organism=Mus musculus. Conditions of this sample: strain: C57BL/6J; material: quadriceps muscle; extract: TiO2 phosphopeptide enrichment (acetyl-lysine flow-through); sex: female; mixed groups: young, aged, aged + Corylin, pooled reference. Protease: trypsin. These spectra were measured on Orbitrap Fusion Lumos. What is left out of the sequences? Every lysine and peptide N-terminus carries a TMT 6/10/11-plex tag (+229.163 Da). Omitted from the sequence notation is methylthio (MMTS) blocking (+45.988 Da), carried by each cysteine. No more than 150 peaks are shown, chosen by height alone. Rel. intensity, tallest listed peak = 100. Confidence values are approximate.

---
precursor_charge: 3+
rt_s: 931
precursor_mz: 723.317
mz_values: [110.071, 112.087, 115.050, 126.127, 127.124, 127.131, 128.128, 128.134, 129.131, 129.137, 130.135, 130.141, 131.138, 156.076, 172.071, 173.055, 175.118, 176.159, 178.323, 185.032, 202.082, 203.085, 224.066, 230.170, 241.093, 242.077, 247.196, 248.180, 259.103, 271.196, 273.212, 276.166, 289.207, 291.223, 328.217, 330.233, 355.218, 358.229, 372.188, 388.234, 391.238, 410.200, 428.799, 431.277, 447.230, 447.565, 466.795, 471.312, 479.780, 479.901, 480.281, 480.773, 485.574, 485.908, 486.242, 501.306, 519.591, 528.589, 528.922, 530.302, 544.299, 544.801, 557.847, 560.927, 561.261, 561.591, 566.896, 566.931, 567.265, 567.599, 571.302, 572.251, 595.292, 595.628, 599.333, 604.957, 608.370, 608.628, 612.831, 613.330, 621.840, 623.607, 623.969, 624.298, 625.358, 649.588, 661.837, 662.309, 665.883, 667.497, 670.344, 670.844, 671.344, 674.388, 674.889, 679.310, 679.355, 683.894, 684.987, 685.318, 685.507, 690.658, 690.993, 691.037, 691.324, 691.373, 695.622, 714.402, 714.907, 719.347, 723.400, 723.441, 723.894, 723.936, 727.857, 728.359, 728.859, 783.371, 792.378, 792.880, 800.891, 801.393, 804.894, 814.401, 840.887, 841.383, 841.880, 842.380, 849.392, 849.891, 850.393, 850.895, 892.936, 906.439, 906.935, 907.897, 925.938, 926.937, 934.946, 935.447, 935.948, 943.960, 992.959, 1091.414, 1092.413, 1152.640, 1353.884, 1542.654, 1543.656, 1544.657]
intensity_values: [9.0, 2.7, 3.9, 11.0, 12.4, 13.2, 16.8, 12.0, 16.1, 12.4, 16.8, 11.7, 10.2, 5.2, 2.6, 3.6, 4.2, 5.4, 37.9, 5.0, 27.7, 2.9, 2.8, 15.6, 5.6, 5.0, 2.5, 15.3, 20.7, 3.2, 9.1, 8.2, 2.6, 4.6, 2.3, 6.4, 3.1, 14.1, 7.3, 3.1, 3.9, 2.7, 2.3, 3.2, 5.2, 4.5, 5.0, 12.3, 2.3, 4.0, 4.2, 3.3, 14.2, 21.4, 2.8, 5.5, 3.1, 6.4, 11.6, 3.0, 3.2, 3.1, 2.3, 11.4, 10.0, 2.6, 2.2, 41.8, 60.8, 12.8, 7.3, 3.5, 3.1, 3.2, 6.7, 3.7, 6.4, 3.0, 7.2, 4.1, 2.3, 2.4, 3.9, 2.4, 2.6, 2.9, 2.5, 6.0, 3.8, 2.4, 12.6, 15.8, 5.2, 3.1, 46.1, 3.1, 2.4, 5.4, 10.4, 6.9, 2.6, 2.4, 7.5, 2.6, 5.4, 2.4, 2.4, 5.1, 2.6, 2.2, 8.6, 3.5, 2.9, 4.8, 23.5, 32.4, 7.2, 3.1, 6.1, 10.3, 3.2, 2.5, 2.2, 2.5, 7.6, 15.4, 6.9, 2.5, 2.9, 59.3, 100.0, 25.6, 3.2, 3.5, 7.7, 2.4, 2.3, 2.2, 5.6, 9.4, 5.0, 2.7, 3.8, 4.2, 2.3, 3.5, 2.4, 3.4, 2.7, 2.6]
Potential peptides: {"QLHGHREHDNEDLGDS[+79.9663]": "40%"}
Identified fragments: 110.07 [Imm-H] | 112.09 [Imm-R-NH3] | 126.13 [reporter] | 127.12 [reporter] | 127.13 [reporter] | 128.13 [reporter] | 128.13 [reporter] | 129.13 [reporter] | 129.14 [reporter] | 130.14 [reporter] | 130.14 [reporter] | 131.14 [reporter] | 230.17 [tag ion] | 330.23 [a(1)] | 358.23 [b(1)] | 471.31 [b(2)] | 479.78 [b(6)++] | 544.30 [b(7)++] | 544.80 [b(7)++ M+1] | 608.37 [b(3)] | 612.83 [b(8)++] | 613.33 [b(8)++ M+1] | 661.84 [b(9)-NH3++] | 670.34 [b(9)++] | 670.84 [b(9)++ M+1] | 671.34 [b(9)++ M+2] | 690.66 [precursor-H3PO4+++] | 783.37 [b(11)-NH3++] | 840.89 [b(12)-NH3++] | 841.38 [b(12)-NH3++ M+1] | 841.88 [b(12)-NH3++ M+2] | 842.38 [b(12)-NH3++ M+3] | 849.39 [b(12)++] | 925.94 [b(14)-NH3++]